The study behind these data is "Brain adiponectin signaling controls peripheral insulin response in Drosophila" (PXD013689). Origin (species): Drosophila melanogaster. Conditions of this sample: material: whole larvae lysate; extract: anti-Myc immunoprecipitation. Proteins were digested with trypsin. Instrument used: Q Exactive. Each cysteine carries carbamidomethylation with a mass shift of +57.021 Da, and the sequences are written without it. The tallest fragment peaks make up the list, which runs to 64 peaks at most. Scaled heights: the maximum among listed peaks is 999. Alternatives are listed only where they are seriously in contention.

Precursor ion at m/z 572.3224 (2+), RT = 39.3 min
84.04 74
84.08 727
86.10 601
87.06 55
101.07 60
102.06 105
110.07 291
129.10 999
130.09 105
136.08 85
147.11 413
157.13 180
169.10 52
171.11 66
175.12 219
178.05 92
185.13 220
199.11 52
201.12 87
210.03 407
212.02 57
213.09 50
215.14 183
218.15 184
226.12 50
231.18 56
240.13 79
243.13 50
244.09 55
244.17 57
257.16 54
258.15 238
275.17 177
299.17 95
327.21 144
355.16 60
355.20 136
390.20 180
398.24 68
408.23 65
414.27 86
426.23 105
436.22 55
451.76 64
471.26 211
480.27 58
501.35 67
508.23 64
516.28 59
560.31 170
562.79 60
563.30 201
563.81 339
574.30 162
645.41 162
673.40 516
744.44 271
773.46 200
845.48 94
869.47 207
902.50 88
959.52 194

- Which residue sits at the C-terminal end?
  It is lysine (K).

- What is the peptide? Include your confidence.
  KDQVLAVDQK
Confidence in the match: confident, 99%
Could also be: none in contention

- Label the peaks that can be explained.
  imm. Q-NH3 84.04
imm. K-NH3 84.08
imm. L/I 86.10
imm. Q 101.07
y(1)-H2O 129.10
y(1)-NH3 130.09
y(1) 147.11
b(2)-H2O 226.12
y(2)-H2O 257.16
y(2)-NH3 258.15
y(2) 275.17
b(3)-NH3 355.16
y(3) 390.20
b(8)-H2O²⁺ 426.23
b(4) 471.26
y(5) 560.31
precursor-NH3²⁺ 563.81
y(6) 673.40
b(8) 869.47
Likely also present: LANTAGDVVKR (2+, m/z 572.33): y(1) 175.12, b(2) 185.13, b(3) 299.17, y(4) 501.35, y(7) 744.44, y(8) 845.48